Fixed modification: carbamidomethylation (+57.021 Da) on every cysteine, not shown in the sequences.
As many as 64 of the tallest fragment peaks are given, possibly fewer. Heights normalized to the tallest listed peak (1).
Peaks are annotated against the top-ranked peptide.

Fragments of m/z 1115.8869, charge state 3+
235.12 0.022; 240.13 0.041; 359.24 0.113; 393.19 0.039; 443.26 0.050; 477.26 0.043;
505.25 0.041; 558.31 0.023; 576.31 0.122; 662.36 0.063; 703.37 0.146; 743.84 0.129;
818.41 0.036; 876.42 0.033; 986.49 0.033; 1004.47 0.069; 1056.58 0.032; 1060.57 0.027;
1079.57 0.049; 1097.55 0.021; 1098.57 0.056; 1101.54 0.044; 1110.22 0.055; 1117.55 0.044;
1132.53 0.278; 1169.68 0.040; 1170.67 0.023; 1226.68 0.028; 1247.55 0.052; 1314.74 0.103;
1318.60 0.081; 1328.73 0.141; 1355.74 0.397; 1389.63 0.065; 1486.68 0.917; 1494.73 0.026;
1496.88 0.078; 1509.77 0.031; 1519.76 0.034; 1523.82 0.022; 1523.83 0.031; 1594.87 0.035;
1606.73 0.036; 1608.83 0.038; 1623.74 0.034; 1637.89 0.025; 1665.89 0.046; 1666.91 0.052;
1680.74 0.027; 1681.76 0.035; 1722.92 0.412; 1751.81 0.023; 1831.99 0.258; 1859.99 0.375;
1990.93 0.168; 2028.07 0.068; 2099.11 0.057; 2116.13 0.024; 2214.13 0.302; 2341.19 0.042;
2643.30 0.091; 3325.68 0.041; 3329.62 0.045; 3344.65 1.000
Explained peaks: 235.12 = internal HP; 240.13 = internal PAA; 359.24 = y(3)+; 505.25 = internal PAAAGH; 662.36 = b(6)+; 703.37 = y(7)+; 743.84 = y(16)++; 818.41 = y(8)+; 1004.47 = y(10)+; 1056.58 = b(10)+; 1098.57 = b(23)-H2O++; 1110.22 = p-NH3+++; 1132.53 = y(12)+; 1169.68 = b(11)+; 1226.68 = b(12)+; 1247.55 = y(13)+; 1318.60 = y(14)+; 1355.74 = b(13)+; 1389.63 = y(15)+; 1486.68 = y(16)+; 1523.82 = b(15)+; 1594.87 = b(16)+; 1606.73 = y(17)-NH3+; 1623.74 = y(17)+; 1665.89 = b(17)+; 1666.91 = b(17)+ 13C; 1680.74 = y(18)+; 1722.92 = b(18)+; 1751.81 = y(19)+; 1831.99 = a(19)+; 1859.99 = b(19)+; 1990.93 = y(22)+; 2028.07 = b(21)+; 2099.11 = b(22)+; 2214.13 = b(23)+; 2643.30 = b(28)+
Proposed peptide: SFTAVRPSPLLGEPAAAGHPAADGAGEDATGDALR
How sure: 99%
Runners-up: -
Molecular formula: C143H225N43O50; Calculated monoisotopic mass: 3344.6385 Da; Precursor mass error: +0.1 ppm; Intensity explained: 68%; Order not fixed by the main ion series: S1-R6, P7-L10, P14-A15, G24-A25, G26-E27, A29-D32, A33-R35

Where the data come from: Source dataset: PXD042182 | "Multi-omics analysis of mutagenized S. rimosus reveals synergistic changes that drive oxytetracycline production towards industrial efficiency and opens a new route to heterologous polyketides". The biological source of the sample is Streptomyces rimosus subsp. rimosus. Conditions of this sample: material: cells. The enzyme used for digestion was trypsin. Recorded on Q Exactive HF. The software merged each recognised isotope cluster into one peak at charge 1.